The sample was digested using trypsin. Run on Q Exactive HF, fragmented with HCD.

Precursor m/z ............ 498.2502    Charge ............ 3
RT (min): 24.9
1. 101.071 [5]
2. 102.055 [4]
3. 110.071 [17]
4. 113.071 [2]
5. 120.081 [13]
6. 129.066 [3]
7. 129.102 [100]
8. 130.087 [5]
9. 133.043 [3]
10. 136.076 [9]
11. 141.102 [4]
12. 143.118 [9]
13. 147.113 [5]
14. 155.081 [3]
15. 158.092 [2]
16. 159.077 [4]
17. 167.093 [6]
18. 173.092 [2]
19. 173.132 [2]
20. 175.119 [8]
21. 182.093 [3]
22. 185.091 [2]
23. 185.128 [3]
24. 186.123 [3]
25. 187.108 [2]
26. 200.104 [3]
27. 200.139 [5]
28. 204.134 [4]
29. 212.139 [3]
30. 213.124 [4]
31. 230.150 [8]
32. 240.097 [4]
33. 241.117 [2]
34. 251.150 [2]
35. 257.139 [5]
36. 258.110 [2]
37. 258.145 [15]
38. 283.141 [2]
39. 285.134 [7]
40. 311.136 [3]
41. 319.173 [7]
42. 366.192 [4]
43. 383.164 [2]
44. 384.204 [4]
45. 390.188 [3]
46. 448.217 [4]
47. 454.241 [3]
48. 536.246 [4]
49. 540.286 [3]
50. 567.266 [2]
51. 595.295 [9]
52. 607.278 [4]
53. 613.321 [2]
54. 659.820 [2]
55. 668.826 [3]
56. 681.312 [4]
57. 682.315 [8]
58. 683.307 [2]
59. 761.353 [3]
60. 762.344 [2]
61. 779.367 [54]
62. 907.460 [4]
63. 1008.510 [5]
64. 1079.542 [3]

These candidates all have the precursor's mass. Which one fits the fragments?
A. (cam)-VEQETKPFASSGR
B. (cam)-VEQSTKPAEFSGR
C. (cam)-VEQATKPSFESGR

Selected: C, (cam)-VEQATKPSFESGR.

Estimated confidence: 85%
Ion assignments:
m/z 101.071: Imm-Q
m/z 102.055: Imm-E
m/z 120.081: Imm-F
m/z 129.102: a1
m/z 155.081: internal AT-H2O
m/z 158.092: y1-NH3
m/z 173.092: internal AT
m/z 175.119: y1
m/z 185.091: internal PS
m/z 200.104: internal QA
m/z 212.139: internal TK-H2O
m/z 230.150: internal TK
m/z 240.097: internal EQ-H2O
m/z 258.110: internal EQ
m/z 258.145: a2
m/z 319.173: y3
m/z 390.188: y7^2
m/z 448.217: y4
m/z 454.241: y8^2
m/z 540.286: y10^2
m/z 595.295: y5
m/z 659.820: b12^2
m/z 668.826: y12^2
m/z 682.315: y6
m/z 761.353: y7-H2O
m/z 762.344: y7-NH3
m/z 779.367: y7
m/z 907.460: y8
m/z 1008.510: y9
m/z 1079.542: y10